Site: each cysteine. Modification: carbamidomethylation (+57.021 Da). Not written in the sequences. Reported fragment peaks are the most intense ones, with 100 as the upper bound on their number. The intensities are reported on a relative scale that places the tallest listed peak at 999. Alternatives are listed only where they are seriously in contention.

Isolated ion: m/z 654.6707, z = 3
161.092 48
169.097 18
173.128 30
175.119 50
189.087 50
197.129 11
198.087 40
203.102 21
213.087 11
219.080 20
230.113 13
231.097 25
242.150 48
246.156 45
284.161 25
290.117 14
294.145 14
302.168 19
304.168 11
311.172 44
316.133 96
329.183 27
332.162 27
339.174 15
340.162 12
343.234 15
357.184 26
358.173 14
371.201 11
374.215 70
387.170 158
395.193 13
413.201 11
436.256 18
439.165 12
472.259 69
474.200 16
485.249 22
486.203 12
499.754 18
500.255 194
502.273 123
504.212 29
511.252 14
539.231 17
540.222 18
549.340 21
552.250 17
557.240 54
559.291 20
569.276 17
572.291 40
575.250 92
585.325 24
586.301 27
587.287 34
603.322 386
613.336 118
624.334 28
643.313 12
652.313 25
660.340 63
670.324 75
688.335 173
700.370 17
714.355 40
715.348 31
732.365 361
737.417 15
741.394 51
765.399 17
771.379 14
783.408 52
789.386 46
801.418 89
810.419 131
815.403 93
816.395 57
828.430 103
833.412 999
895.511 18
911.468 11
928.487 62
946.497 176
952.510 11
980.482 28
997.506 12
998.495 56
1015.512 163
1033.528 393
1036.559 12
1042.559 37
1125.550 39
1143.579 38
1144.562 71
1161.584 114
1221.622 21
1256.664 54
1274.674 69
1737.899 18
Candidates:
#1 TSPAM[+15.9949]AILQSLTETQQAR	very high, 99%
Backbone bonds with an ion: 14 of 17; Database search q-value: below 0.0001; Source protein: Uncharacterized protein (g.26822, A0A1B6FZ66); Position in protein: 2-19; Order not shown by the fragments: T1-S2, P3-M5
What each peak is:
ion	m/z
a2	161.09
internal PA	169.10
y1	175.12
b2	189.09
internal TE-CO	203.10
internal TE-H2O	213.09
internal AM[+15.9949]	219.08
internal TQ	230.11
internal TE	231.10
internal LQ	242.15
y2	246.16
internal AM[+15.9949]A	290.12
internal LQS-H2O	311.17
internal PAM[+15.9949]	316.13
internal LQS	329.18
internal M[+15.9949]AI	332.16
y6-NH3++	358.17
y3	374.22
internal PAM[+15.9949]A	387.17
y4-NH3	485.25
b5-H2O	486.20
internal PAM[+15.9949]AI	500.26
y4	502.27
b5	504.21
b6-CH4SO	511.25
b6-H2O	557.24
y10-H2O++	572.29
b6	575.25
y5	603.32
internal PAM[+15.9949]AIL	613.34
b7-CH4SO	624.33
a7	660.34
b7-H2O	670.32
b7	688.34
y6-H2O	714.36
y6	732.37
b8-CH4SO	737.42
b8-H2O	783.41
b8	801.42
y7-H2O	815.40
y7	833.41
b9-H2O	911.47
y8-H2O	928.49
y8	946.50
b10-CH4SO	952.51
b10-H2O	998.50
y9-H2O	1015.51
y9	1033.53
y10-H2O	1143.58
y10-NH3	1144.56
y10	1161.58
y11-H2O	1256.66
y11	1274.67

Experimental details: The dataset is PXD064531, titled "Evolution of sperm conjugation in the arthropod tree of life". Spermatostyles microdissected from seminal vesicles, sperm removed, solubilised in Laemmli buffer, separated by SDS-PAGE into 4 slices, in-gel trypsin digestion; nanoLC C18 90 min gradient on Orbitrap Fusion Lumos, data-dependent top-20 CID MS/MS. Sample conditions: organism: Cuerna striata; material: spermatostyles (pooled from several males); extract: SDS-PAGE gel slice, in-gel tryptic digest; fraction: gel slice 2. Proteins were cut into peptides with trypsin. The instrument in this experiment was Orbitrap Fusion Lumos.